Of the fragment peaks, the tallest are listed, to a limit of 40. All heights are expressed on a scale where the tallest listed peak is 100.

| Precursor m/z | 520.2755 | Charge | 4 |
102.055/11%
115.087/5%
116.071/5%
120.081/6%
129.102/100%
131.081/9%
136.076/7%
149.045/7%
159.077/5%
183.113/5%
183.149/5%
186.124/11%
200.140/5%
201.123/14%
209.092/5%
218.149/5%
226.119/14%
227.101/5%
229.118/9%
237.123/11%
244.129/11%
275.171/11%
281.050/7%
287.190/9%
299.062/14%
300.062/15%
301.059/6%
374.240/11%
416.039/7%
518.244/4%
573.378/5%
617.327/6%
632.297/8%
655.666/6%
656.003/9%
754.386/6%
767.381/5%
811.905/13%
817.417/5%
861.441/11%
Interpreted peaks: 218.15: y2 +KA, 275.17: y3 +G, 374.24: y4 +V, 573.38: y6 +AK, 287.19: y6^2, 754.39: y13^2, 811.91: y14^2 +D, 861.44: y15^2 +V, 617.33: y16^3 +K, 655.67: y17^3 +D, 229.12: b2 +ID, 632.30: b10^2, 200.14: y2-18, 201.12: a2, 102.06: Imm-E, 136.08: Imm-Y, 656.00: y17^3 isotope
Rank 1: IDKVDEERYDLEAKVGKA
Confidence in the match: 99%
PTMs: none | Formula: C90H148N24O32 | Bonds covered: 10 of 17 | Protein: Troponin I (B9VJM2) | Neutral mass: 2077.073 Da | Order not fixed by the main ion series: E6-D10, L11-E12, A13-K14, K17-A18

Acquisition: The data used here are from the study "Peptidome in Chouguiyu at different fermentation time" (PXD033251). The sample was sourced from Siniperca chuatsi. Conditions of this sample: material: fermented fish (Chouguiyu); treatment: spontaneous fermentation; time: 8 days fermentation; extract: peptide extract (0.01 M HCl, ethanol deproteinised). Enzyme field: none; sample not digested. Data were collected with HCD fragmentation on Q Exactive HF.